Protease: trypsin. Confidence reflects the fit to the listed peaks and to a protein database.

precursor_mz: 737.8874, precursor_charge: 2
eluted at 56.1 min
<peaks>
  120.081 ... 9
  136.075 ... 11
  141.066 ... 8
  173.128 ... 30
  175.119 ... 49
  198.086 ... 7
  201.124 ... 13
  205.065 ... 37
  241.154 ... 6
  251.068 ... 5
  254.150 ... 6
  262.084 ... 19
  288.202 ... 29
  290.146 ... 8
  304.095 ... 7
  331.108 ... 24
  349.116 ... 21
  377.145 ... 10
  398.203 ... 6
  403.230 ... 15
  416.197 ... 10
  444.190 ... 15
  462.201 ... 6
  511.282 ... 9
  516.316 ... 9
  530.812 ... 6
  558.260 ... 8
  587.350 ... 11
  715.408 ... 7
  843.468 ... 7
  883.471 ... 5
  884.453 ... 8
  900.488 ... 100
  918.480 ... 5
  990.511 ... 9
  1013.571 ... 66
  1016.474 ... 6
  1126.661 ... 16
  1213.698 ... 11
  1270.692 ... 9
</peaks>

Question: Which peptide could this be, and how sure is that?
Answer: M[Oxidation]GGSIIGQQALIDR
Reliability: very strong, 99%

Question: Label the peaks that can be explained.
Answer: b2-CH4SO at 141.066, internal SI-CO at 173.128, y1 at 175.119, b3-CH4SO at 198.086, internal SI at 201.124, b2 at 205.065, b3 at 262.084, y2 at 290.146, b4-H2O at 331.108, b4 at 349.116, b5-CH4SO at 398.203, y3 at 403.230, b5-H2O at 444.190, b5 at 462.201, y4 at 516.316, y5 at 587.350, y6 at 715.408, y7 at 843.468, y8 at 900.488, y9 at 1013.571, y10 at 1126.661, y11 at 1213.698

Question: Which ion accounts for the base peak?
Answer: At m/z 900.488: y8, corresponding to the last 8 residues (GQQALIDR), charge 1+.

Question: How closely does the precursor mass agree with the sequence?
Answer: By calculation the m/z is 737.8878, which means an error of -0.5 ppm.

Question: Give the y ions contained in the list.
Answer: y1, y2, y3, y4, y5, y6, y7, y8, y9, y10 and y11.